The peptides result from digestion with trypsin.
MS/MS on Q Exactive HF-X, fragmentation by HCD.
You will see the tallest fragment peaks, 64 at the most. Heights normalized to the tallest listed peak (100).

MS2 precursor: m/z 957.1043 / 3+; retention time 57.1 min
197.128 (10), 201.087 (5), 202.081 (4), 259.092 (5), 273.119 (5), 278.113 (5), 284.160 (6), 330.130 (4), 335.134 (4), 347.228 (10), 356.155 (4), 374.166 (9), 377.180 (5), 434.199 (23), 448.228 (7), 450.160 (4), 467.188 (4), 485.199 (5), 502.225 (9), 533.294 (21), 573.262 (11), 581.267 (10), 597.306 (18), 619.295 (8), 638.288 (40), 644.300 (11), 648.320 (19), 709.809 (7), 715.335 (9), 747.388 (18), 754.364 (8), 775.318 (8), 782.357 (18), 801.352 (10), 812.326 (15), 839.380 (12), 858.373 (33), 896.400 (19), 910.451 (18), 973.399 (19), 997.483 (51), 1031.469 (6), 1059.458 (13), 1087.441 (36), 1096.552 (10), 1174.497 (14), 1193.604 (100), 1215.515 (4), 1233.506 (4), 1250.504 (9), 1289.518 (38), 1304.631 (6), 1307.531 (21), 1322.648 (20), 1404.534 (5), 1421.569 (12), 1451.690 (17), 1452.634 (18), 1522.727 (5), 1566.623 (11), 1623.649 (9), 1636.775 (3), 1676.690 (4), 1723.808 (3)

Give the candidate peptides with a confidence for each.
  STGQQAAADGSTASNAEEPVSYVDGESLK, 99%

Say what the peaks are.
347.228 = y3; 533.294 = y5; 648.320 = y6; 747.388 = y7; 910.451 = y8; 997.483 = y9; 1096.552 = y10; 1193.604 = y11; 597.306 = y11++; 1322.648 = y12; 1451.690 = y13; 1522.727 = y14; 1636.775 = y15; 1723.808 = y16; 374.166 = b4; 502.225 = b5; 573.262 = b6; 644.300 = b7; 715.335 = b8; 1676.690 = b18; 1304.631 = y12-H2O; 356.155 = b4-H2O; 485.199 = b5-NH3; 1215.515 = b14-H2O; 197.128 = PV internal; 201.087 = AE internal; 202.081 = SN internal; 259.092 = EE internal; 273.119 = ASN internal; 284.160 = PVS internal; 330.130 = AEE internal